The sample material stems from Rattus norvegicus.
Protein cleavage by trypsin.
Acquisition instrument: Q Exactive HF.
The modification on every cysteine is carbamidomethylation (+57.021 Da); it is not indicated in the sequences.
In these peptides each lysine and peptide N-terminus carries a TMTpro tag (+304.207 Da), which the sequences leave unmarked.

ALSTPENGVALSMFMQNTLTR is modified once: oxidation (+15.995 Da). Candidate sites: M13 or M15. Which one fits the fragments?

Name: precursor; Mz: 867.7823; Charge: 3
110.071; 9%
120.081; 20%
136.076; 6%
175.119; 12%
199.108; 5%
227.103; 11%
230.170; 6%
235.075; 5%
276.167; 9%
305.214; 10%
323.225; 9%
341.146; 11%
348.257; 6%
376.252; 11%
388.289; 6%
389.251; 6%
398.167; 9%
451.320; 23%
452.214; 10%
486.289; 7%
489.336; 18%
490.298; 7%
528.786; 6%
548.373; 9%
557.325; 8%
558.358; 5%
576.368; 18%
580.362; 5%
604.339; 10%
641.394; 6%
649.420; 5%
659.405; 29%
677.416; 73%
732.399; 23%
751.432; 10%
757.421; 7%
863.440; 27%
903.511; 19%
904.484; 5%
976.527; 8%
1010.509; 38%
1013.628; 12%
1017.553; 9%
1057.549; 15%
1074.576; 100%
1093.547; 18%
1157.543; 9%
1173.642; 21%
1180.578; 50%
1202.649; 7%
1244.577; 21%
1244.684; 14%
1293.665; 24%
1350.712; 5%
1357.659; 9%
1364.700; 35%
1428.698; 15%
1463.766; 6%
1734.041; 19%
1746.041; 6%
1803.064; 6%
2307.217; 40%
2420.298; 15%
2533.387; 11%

y7+ at 863.440 and y8+ at 1010.509: consistent with M13, not with M15. The residue carrying it is M13: ALSTPENGVALSM(ox)FMQNTLTR.

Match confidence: high, 99%
Peaks accounted for: 175.12 y1+ +R; 276.17 y2+ +T; 389.25 y3+ +L; 490.30 y4+ +T; 604.34 y5+ +N; 732.40 y6+ +Q; 863.44 y7+ +M; 1010.51 y8+ +F; 1157.54 y9+ +M(ox); 1244.58 y10+ +S; 1357.66 y11+ +L; 1428.70 y12+ +A; 376.25 b1+ +A; 489.34 b2+ +L; 576.37 b3+ +S; 677.42 b4+ +T; 903.51 b6+ +PE; 1017.55 b7+ +N; 1074.58 b8+ +G; 1173.64 b9+ +V; 1244.68 b10+ +A; 1093.55 y9-CH4SO+; 1180.58 y10-CH4SO+; 1293.67 y11-CH4SO+; 1364.70 y12-CH4SO+; 1463.77 y13-CH4SO+; 558.36 b3-H2O+; 659.41 b4-H2O+; 1057.55 b8-NH3+; 348.26 a1+; 548.37 a3+; 649.42 a4+; 199.11 internal TP; 227.10 internal PE; 235.08 internal SM(ox); 341.15 internal PEN; 398.17 internal PENG; 120.08 Imm-F; 305.21 whole tag